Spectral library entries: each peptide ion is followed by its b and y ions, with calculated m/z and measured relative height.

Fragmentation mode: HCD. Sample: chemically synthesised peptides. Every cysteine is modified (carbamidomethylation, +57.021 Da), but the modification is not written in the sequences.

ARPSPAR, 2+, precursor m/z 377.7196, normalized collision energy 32
175.119 490 = y1
228.146 210 = b2
255.145 50 = b5++
264.150 210 = y5++
343.209 140 = y3
412.230 240 = b4
430.241 90 = y4
509.283 90 = b5
527.294 999 = y5
580.320 170 = b6

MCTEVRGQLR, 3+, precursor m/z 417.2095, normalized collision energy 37
175.119 589 = y1
288.203 70 = y2
292.078 40 = b2
315.196 80 = y5++
364.730 749 = y6++
416.262 30 = y3
429.251 150 = y7++
473.283 460 = y4
479.775 599 = y8++
559.790 999 = y9++

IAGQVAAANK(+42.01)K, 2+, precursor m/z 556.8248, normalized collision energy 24
147.113 40 = y1
185.128 330 = b2
242.150 60 = b3
317.218 40 = y2
370.208 280 = b4
372.224 10 = y7++
431.261 120 = y3
436.253 50 = y8++
464.764 150 = y9++
469.277 240 = b5
500.283 90 = y10++
502.298 220 = y4
540.314 80 = b6
573.336 350 = y5
611.351 40 = b7
644.373 999 = y6
682.388 40 = b8
743.441 539 = y7
871.500 50 = y8
928.521 490 = y9
966.537 20 = b10
999.558 170 = y10

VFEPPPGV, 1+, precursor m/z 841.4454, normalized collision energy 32
247.144 40 = b2
272.160 190 = y3
369.213 669 = y4
466.266 999 = y5
473.239 20 = b4
570.292 30 = b5

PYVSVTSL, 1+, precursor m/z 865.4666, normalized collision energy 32
219.134 40 = y2
261.123 999 = b2
320.182 90 = y3
360.192 490 = b3
447.224 390 = b4
546.292 50 = b5
647.340 50 = b6
734.372 30 = b7